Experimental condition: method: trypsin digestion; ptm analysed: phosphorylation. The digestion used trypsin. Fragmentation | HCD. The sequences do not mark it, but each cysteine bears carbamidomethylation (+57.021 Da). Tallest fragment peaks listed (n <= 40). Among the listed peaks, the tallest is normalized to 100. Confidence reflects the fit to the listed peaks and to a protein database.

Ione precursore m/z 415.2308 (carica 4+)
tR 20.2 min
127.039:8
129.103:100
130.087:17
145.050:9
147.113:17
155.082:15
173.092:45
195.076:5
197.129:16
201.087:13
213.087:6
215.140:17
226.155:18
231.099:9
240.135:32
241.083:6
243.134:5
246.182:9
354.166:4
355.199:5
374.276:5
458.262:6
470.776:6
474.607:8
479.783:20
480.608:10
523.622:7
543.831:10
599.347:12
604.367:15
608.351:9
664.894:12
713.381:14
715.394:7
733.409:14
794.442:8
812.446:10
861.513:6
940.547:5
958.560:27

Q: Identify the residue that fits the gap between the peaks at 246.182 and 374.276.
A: Between the peaks lies a gap of 128.094, matching lysine (K), for which the residue mass is 128.095.

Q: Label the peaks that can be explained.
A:
| m/z | ion |
|---|---|
| 129.103 | y1-H2O |
| 130.087 | y1-NH3 |
| 147.113 | y1 |
| 173.092 | a2 |
| 201.087 | b2 |
| 213.087 | ET-H2O internal |
| 215.140 | EL-CO internal |
| 226.155 | KP internal |
| 231.099 | ET internal |
| 243.134 | EL internal |
| 246.182 | y2 |
| 355.199 | EKP internal |
| 374.276 | y3 |
| 458.262 | TEKV internal |
| 470.776 | y8-H2O 2+ |
| 479.783 | y8 2+ |
| 543.831 | y9 2+ |
| 599.347 | y10-H2O 2+ |
| 604.367 | y5 |
| 608.351 | y10 2+ |
| 664.894 | y11 2+ |
| 713.381 | PKETEK internal |
| 715.394 | y6-H2O |
| 733.409 | y6 |
| 861.513 | y7 |
| 940.547 | y8-H2O |
| 958.560 | y8 |

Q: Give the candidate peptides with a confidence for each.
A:
  AEELEKPKETEKVK [99%]

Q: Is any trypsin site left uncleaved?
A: 2: after K8 and K12.

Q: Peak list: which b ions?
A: b2.

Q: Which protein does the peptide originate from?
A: Craniofacial development protein 1 (CFDP1, Q9UEE9), residues 151 to 164.